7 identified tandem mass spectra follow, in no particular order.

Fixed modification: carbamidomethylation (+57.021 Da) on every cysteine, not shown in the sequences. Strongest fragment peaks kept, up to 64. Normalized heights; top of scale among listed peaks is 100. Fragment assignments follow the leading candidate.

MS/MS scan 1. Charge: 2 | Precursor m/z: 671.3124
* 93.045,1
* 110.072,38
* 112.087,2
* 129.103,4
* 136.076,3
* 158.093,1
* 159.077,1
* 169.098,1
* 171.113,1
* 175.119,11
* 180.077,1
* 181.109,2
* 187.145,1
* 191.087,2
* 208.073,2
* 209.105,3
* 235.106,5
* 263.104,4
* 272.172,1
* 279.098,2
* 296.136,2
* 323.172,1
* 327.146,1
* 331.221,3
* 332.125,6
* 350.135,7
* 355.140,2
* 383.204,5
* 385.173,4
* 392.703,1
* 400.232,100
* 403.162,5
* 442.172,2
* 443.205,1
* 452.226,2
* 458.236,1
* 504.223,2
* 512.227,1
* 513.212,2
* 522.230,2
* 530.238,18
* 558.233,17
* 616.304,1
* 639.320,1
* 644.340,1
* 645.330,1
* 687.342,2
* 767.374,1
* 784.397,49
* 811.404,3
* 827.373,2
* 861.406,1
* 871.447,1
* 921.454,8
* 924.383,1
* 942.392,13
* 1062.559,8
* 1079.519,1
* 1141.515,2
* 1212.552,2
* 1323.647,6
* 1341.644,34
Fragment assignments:
175.119	y1+ +R
400.232	y4+ +PGA
616.304	y6+ +TD
687.342	y7+ +A
784.397	y8+ +P
392.703	y8++
921.454	y9+ +H
1079.519	y11+ +SA
263.104	b2+ +DF
350.135	b3+ +S
558.233	b5+ +AH
827.373	b8+ +PAT
942.392	b9+ +D
158.093	y1-NH3+
383.204	y4-NH3+
767.374	y8-NH3+
452.226	y9-H2O++
332.125	b3-H2O+
403.162	b4-H2O+
924.383	b9-H2O+
235.106	a2+
530.238	a5+
159.077	SA internal
169.098	PA internal
181.109	AH-CO internal
209.105	AH internal
296.136	SAH internal
385.173	PATD internal
443.205	FSAH internal
110.072	immonium H
112.087	immonium R-NH3
Sequence: DFSAHPATDPGAR
Probability correct: 0.99
Formula: C57H84N18O20; Monoisotopic mass: 1340.6109 Da; Intensity explained: 77%; Bonds covered: 9 of 12

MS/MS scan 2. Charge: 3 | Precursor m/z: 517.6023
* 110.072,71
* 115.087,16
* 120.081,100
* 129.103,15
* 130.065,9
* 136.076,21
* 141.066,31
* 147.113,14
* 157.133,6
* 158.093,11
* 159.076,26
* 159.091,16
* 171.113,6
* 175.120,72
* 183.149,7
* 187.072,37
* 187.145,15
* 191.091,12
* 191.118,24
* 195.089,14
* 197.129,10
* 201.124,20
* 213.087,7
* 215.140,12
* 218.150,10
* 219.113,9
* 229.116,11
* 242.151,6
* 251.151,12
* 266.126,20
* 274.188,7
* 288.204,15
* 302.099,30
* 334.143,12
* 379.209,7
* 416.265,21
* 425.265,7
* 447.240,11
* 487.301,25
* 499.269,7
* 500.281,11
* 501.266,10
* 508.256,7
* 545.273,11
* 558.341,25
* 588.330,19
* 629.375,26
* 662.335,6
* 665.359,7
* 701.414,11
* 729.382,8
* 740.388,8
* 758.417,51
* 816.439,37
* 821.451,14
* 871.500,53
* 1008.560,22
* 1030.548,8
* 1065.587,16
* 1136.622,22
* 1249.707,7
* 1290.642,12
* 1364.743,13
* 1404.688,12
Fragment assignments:
175.120	y1+ +R
416.265	y4+ +GLA
487.301	y5+ +A
558.341	y6+ +A
629.375	y7+ +A
758.417	y8+ +E
871.500	y9+ +L
1008.560	y10+ +H
1065.587	y11+ +G
1136.622	y12+ +A
1249.707	y13+ +L
1364.743	y14+ +D
740.388	y15++ +D
187.072	b2+ +AD
302.099	b3+ +D
158.093	y1-NH3+
159.076	a2+
171.113	GL internal
195.089	GH internal
242.151	LAG internal
251.151	HL internal
266.126	AGH internal
379.209	LAGH internal
110.072	immonium H
Sequence: ADDLAGHLEAAAGLAR
Probability correct: 0.99
Formula: C65H107N21O23; Monoisotopic mass: 1549.7849 Da; Intensity explained: 50%; Bonds covered: 13 of 15

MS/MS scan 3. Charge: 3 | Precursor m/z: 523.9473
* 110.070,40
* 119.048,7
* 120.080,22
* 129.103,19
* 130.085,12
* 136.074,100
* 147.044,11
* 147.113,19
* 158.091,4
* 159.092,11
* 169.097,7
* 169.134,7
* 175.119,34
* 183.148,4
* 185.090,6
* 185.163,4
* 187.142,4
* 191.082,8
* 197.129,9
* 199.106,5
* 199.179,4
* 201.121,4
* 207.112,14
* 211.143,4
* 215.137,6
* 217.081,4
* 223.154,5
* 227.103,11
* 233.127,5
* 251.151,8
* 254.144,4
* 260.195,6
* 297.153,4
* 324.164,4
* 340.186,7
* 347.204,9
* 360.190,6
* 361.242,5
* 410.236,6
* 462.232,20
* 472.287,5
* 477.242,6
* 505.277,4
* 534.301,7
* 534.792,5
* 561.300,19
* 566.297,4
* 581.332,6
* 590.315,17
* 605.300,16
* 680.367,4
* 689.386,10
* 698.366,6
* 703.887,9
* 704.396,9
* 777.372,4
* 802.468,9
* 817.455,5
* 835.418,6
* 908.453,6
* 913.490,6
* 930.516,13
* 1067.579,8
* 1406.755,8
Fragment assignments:
147.113	y1+ +K
260.195	y2+ +L
361.242	y3+ +T
590.315	y5+ +ND
689.386	y6+ +V
802.468	y7+ +L
930.516	y8+ +Q
1067.579	y9+ +H
534.301	y9++
1406.755	y12+ +PEL
703.887	y12++
605.300	b10++
129.103	y1-H2O+
130.085	y1-NH3+
913.490	y8-NH3+
233.127	a2+
199.106	PE-CO internal
217.081	DT internal
223.154	LH-CO internal
227.103	PE internal
251.151	LH internal
340.186	PEL internal
110.070	immonium H
136.074	immonium Y
Sequence: YPELHQLVNDTLK
Probability correct: 0.99
Formula: C71H112N18O22; Monoisotopic mass: 1568.8199 Da; Intensity explained: 53%; Bonds covered: 9 of 12

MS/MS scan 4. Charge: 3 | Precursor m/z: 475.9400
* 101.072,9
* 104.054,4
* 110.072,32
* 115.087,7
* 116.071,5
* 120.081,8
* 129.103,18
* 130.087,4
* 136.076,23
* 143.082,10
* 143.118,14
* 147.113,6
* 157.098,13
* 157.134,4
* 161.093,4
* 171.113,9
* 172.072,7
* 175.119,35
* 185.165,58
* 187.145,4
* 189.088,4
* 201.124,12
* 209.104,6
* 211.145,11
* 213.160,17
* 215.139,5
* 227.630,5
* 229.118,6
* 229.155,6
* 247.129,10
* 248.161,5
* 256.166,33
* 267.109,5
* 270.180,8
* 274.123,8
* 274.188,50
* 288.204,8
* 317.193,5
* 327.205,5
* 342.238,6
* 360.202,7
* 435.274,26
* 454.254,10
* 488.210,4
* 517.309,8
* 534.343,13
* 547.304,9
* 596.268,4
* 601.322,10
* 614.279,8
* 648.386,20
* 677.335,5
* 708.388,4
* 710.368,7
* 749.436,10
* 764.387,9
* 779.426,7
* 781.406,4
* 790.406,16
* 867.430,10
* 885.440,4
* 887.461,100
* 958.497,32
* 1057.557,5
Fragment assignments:
175.119	y1+ +R
274.188	y2+ +V
517.309	y4+ +KD
790.406	y7+ +SAD
887.461	y8+ +P
958.497	y9+ +A
1057.557	y10+ +V
213.160	b2+ +LV
270.180	b3+ +G
185.165	a2+
129.103	VG-CO internal
143.118	VA-CO internal
157.098	VG internal
171.113	VA internal
256.166	VGV internal
327.205	GVVA internal
614.279	PSADKD internal
Sequence: LVGVVAPSADKDVR
Probability correct: 0.99
Formula: C62H108N18O20; Monoisotopic mass: 1424.7987 Da; Intensity explained: 52%; Bonds covered: 9 of 13

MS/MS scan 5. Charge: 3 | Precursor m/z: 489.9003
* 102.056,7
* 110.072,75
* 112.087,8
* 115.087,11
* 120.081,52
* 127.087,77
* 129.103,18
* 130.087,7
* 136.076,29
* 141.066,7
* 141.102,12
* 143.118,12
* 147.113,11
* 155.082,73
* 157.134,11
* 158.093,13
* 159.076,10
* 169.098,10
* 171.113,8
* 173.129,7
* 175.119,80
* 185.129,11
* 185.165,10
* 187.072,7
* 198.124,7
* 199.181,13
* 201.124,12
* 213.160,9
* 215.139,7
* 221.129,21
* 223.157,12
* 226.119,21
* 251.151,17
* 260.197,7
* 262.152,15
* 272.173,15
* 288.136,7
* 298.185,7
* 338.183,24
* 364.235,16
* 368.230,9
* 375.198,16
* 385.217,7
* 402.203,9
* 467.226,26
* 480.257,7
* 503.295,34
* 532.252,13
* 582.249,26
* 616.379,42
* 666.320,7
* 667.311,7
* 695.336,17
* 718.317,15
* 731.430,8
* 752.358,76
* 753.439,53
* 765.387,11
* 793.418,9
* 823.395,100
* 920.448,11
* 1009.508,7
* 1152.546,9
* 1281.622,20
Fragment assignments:
175.119	y1+ +R
375.198	y3+ +AE
1281.622	y10+
187.072	b2+ +AD
718.317	b6+
158.093	y1-NH3+
159.076	a2+
102.056	immonium E
112.087	immonium R-NH3
120.081	immonium F
136.076	immonium Y
Sequence: ADYRPDLFDAER
Probability correct: 0.90
Formula: C64H94N18O22; Monoisotopic mass: 1466.6790 Da; Intensity explained: 20%; Bonds covered: 4 of 11

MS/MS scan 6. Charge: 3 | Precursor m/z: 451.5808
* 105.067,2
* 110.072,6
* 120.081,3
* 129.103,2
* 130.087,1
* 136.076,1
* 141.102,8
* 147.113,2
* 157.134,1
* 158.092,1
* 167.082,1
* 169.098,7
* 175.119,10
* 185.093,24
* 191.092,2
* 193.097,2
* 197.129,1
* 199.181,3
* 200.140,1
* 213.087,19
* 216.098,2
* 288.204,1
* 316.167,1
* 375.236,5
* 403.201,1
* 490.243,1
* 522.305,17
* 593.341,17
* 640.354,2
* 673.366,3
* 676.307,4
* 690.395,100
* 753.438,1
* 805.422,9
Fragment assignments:
175.119	y1+ +R
640.354	y5+
753.438	y6+ +L
216.098	b2+ +SQ
158.092	y1-NH3+
110.072	immonium H
Sequence: SQIAAELSQLHR
Probability correct: 0.90
Formula: C57H97N19O19; Monoisotopic mass: 1351.7208 Da; Intensity explained: 8%; Bonds covered: 4 of 11

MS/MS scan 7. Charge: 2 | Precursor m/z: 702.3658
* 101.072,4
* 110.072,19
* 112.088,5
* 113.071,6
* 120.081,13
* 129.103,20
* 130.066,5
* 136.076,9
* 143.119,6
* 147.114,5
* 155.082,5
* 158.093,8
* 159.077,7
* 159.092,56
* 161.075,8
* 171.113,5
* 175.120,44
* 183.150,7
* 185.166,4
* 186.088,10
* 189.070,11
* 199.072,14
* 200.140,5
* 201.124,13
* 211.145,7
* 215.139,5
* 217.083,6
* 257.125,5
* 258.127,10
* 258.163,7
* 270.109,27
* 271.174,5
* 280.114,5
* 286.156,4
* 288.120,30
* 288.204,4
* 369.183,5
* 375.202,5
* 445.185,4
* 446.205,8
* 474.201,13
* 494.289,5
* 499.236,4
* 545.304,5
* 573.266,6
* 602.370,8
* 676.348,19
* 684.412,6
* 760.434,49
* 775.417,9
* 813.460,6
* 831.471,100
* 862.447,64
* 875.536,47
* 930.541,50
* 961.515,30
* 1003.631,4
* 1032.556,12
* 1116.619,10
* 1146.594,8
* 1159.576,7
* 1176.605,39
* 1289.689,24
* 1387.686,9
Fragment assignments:
175.120	y1+ +R
288.204	y2+ +L
602.370	y6+
760.434	y8+ +GT
831.471	y9+ +A
930.541	y10+ +V
1116.619	y11+ +W
217.083	b2+ +DT
288.120	b3+ +A
474.201	b4+ +W
573.266	b5+ +V
158.093	y1-NH3+
271.174	y2-NH3+
813.460	y9-H2O+
199.072	b2-H2O+
270.109	b3-H2O+
446.205	a4+
143.119	VA-CO internal
159.077	GT internal
171.113	VA internal
201.124	TV internal
258.127	AW internal
258.163	WV-CO internal
286.156	WV internal
112.088	immonium R-NH3
159.092	immonium W
Sequence: DTAWVAGTGGTVLR
Probability correct: 0.99
Formula: C61H98N18O20; Monoisotopic mass: 1402.7205 Da; Intensity explained: 52%; Bonds covered: 8 of 13

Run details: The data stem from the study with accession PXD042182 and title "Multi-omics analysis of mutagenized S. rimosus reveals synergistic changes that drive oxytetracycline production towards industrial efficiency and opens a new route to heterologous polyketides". The sample comes from Streptomyces rimosus subsp. rimosus. Digestion was done with trypsin. Note that the instrument was Q Exactive HF. Processing: isotope clusters collapsed and converted to charge 1; other peaks left as measured.